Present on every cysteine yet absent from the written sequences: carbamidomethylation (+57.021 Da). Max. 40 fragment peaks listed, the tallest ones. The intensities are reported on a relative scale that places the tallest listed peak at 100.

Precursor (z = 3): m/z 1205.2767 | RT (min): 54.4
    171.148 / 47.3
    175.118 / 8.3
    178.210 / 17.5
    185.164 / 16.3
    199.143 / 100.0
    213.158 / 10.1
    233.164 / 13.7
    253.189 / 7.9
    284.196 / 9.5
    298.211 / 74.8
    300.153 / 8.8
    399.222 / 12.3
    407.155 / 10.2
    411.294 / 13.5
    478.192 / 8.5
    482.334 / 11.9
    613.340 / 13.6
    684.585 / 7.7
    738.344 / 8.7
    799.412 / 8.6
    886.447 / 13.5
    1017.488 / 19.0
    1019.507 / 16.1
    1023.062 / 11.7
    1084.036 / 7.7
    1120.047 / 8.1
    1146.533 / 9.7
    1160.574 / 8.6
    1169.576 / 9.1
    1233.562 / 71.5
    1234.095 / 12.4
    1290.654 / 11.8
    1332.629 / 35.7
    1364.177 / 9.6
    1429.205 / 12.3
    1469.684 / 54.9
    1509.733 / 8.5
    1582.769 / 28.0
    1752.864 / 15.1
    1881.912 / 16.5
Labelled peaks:
175.118 → y1 +R
613.340 → y5
799.412 → y6 +W
886.447 → y7 +S
1017.488 → y8 +M
1146.533 → y9 +E
1233.562 → y10 +S
1332.629 → y11 +V
1469.684 → y12 +H
1582.769 → y13 +I
1752.864 → y15 +GL
1881.912 → y16 +E
1019.507 → y18^2 +GV
1084.036 → y19^2 +E
199.143 → b2 +VV
298.211 → b3 +V
411.294 → b4 +I
482.334 → b5 +A
1160.574 → y21-NH3^2
171.148 → a2
185.164 → VI-CO internal
213.158 → VI internal
284.196 → VIA internal
300.153 → IAD internal
399.222 → VIAD internal
407.155 → ADYG internal
Shortlist:
1) VVVIADYGAFIEVAEGVEGLIHVSEMSWSTHLR, probability 0.99
Modified residues: none
Elemental formula: C164H253N41O49S
Calculated monoisotopic mass: 3612.8287 Da
Bonds covered: 18 of 32
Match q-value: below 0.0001
From protein: 30S ribosomal protein S1 (rpsA, A5FG81)
Residues: 309-341
Protein's organism: Flavobacterium johnsoniae

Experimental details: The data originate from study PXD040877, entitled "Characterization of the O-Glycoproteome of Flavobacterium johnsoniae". This sample is of Flavobacterium johnsoniae UW101 origin. Experimental condition: strain: UW101; material: soluble fraction; extract: SDS-PAGE gel bands, trypsin digest. Cleaved with trypsin. For these measurements the instrument was Orbitrap Fusion Lumos.